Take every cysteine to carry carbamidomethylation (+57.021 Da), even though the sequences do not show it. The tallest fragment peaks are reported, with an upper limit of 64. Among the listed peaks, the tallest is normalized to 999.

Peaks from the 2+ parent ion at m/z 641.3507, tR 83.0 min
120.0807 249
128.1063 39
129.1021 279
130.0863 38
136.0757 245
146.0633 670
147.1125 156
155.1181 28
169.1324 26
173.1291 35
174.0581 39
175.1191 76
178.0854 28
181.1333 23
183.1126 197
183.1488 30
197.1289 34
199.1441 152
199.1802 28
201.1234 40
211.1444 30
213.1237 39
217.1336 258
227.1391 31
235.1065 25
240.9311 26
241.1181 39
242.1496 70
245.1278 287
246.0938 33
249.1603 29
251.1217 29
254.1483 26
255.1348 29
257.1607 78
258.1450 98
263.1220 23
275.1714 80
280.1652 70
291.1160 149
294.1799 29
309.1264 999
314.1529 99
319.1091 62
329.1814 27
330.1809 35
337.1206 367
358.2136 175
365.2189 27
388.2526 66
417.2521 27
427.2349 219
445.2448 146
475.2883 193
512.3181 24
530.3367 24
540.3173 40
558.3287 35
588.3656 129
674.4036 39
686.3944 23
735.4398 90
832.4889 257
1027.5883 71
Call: [+42.0106]-MYIPFLSLQK 0.99
Modifications: acetylation on the N-terminus | Elemental formula: C62H96N12O15S | Theoretical neutral mass: 1280.6839 Da | Species: Treponema denticola
Matched peaks:
309.1264 a2
146.0633 a1
337.1206 b2
245.1278 int(PF)
129.1021 y1-H2O
217.1336 int(PF-CO)
832.4889 y7
120.0807 immonium F
136.0757 immonium Y
183.1126 int(LS-H2O)
475.2883 y4
358.2136 int(IPF)
147.1125 y1
445.2448 int(PFLS)
588.3656 y5
258.1450 y2-NH3
735.4398 y6
275.1714 y2
257.1607 y2-H2O
242.1496 int(LQ)
388.2526 y3
319.1091 b2-H2O
201.1234 int(LS)
174.0581 b1
130.0863 y1-NH3
173.1291 int(LS-CO)
558.3287 int(PFLSL)
183.1488 int(IP-CO)
211.1444 int(IP)
329.1814 int(SLQ)

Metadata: The sample was taken from Treponema denticola ATCC 35405. The sample: strain: ATCC 35405. Protease for the digest: trypsin. Spectra were acquired on Q Exactive.